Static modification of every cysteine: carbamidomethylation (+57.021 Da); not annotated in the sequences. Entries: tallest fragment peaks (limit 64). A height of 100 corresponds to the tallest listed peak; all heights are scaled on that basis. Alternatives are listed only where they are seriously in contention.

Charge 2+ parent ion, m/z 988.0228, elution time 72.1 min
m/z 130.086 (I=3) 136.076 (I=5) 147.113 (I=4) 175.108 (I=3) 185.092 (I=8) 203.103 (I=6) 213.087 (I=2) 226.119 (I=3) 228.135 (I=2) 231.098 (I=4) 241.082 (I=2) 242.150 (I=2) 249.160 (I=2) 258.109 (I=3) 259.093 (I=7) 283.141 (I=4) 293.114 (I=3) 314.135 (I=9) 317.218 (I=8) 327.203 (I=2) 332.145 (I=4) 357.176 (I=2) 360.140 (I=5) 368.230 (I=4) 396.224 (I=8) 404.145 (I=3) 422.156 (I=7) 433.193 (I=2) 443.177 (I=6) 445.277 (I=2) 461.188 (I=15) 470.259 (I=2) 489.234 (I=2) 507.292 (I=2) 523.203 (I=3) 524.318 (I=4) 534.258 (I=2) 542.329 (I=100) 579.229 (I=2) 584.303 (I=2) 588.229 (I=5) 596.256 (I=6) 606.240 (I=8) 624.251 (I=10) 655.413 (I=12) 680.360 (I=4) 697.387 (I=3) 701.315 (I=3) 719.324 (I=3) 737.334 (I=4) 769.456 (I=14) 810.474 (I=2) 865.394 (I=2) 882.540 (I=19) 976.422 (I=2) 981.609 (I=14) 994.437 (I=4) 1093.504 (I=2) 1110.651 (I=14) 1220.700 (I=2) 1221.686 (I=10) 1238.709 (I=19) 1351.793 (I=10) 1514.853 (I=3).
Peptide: TTEEYIQEVLNIPQGLK (confident, 99%)
Formula: C88H143N21O30
Monoisotopic mass: 1974.0310 Da
Explained intensity: 92%
Bonds covered: 14 of 16
Annotated peaks:
542.329 → y5
882.540 → y8
1238.709 → y11
461.188 → b4
1110.651 → y10
769.456 → y7
981.609 → y9
655.413 → y6
1351.793 → y12
1221.686 → y11-NH3
624.251 → b5
314.135 → b3-H2O
606.240 → b5-H2O
396.224 → int. IPQG
317.218 → y3
185.092 → b2-H2O
259.093 → int. EE
422.156 → int. EEY
443.177 → b4-H2O
596.256 → a5
203.103 → b2
360.140 → int. TEE
136.076 → imm. Y
737.334 → b6
332.145 → b3
147.113 → y1
283.141 → int. PQG
231.098 → int. TE
994.437 → b8
719.324 → b6-H2O
226.119 → int. PQ
258.109 → int. QE
175.108 → a2
130.086 → y1-NH3
1514.853 → y13
523.203 → int. TEEY
404.145 → int. EEY-H2O
293.114 → int. EY
445.277 → y4
534.258 → int. EYIQ
228.135 → int. LN
1220.700 → y11-H2O
357.176 → int. QEV
1093.504 → b9
241.082 → int. EE-H2O
470.259 → int. IQEV
976.422 → b8-H2O
242.150 → int. IQ
213.087 → int. TE-H2O
433.193 → a4
865.394 → b7
327.203 → int. VLN

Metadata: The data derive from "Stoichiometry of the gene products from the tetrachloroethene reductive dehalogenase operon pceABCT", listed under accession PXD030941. Derived from Dehalobacter restrictus. Proteins were proteolysed with trypsin. Recorded with HCD fragmentation (instrument: Orbitrap Exploris 480).